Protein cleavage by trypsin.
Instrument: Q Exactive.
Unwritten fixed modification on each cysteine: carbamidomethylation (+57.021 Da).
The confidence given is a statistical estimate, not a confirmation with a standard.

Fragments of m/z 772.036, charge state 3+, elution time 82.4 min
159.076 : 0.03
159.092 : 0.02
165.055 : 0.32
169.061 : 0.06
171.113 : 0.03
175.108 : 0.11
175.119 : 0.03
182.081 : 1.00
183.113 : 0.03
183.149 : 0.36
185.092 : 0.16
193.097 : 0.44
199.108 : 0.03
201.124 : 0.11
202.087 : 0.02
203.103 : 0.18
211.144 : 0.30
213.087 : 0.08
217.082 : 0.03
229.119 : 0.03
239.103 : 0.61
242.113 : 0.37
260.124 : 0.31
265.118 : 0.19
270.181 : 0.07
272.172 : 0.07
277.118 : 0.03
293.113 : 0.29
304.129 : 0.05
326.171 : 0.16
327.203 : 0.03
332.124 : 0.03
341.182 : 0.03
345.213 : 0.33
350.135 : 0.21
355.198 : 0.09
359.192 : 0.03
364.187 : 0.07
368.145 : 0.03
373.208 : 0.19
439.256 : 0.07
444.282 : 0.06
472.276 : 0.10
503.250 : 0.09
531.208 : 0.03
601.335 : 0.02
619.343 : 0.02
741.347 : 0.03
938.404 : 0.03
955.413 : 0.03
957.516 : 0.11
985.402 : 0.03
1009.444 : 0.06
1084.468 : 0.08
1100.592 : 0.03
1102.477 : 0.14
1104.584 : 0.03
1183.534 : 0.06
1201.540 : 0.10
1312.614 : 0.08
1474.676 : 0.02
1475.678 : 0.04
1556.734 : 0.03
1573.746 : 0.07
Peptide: TTGIVFDSGDGVSHTVPIYEGY (99%)
Intensity explained: 69% | Bond coverage: 11 of 21 | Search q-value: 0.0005 | Neutral mass: 2313.086 Da | Peptide ends: one end was not made by the enzyme | Stretches of unproven order: D7-T15, P17-I18
Fragment matches: [(182.08, "y1"), (239.10, "y2"), (368.15, "y3"), (531.21, "y4"), (741.35, "y6"), (203.10, "b2"), (260.12, "b3"), (373.21, "b4"), (472.28, "b5"), (619.34, "b6"), (1474.68, "b15"), (1573.75, "b16"), (350.14, "y3-18"), (1475.68, "y14-18"), (185.09, "b2-18"), (242.11, "b3-18"), (355.20, "b4-18"), (601.34, "b6-18"), (175.11, "a2"), (345.21, "a4"), (444.28, "a5"), (159.08, "internal TG"), (171.11, "internal GI"), (183.11, "internal TV-18"), (183.15, "internal PI-28"), (201.12, "internal TV"), (211.14, "internal PI"), (265.12, "internal YE-28"), (270.18, "internal GIV"), (293.11, "internal YE"), (503.25, "internal PIYE")]